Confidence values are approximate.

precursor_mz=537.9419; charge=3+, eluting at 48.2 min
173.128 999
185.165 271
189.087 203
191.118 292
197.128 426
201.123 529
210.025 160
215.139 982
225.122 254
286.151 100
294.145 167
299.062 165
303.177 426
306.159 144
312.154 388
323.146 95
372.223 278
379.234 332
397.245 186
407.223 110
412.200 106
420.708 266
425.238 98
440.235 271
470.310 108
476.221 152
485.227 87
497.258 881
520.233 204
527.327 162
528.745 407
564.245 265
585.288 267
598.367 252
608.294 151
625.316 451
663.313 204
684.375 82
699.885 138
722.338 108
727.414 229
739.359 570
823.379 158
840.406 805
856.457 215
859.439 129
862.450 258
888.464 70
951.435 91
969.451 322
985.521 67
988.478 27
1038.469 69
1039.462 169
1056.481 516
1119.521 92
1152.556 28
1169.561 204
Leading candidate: ELSILSETNQGHQR
Certainty: very high
Mass error: +1.6 ppm
Backbone bonds with an ion: 9 of 13
Taxon: Salmo salar
Neutral mass: 1610.804 Da
Residues whose order the peaks leave open: E1-I4, Q13-R14
Matched peaks: 303.177 = y2, 440.235 = y3, 497.258 = y4, 625.316 = y5, 739.359 = y6, 840.406 = y7, 420.708 = y7^2+, 969.451 = y8, 485.227 = y8^2+, 1056.481 = y9, 528.745 = y9^2+, 1169.561 = y10, 585.288 = y10^2+, 286.151 = y2-17, 608.294 = y5-17, 722.338 = y6-17, 823.379 = y7-17, 951.435 = y8-18, 476.221 = y8-18^2+, 1038.469 = y9-18, 1039.462 = y9-17, 520.233 = y9-17^2+, 225.122 = b2-18, 312.154 = b3-18, 425.238 = b4-18, 215.139 = a2, 173.128 = LS-28 internal, 201.123 = LS internal, 323.146 = QGH internal

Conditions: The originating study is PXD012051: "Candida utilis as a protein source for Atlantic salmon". The sample was taken from Salmo salar. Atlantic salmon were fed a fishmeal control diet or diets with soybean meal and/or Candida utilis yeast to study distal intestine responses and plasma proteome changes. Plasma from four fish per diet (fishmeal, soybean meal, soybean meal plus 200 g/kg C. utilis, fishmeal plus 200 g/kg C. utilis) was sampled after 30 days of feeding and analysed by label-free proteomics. Sample details: material: blood plasma. Protease for the digest: trypsin. The spectra were recorded on Q Exactive.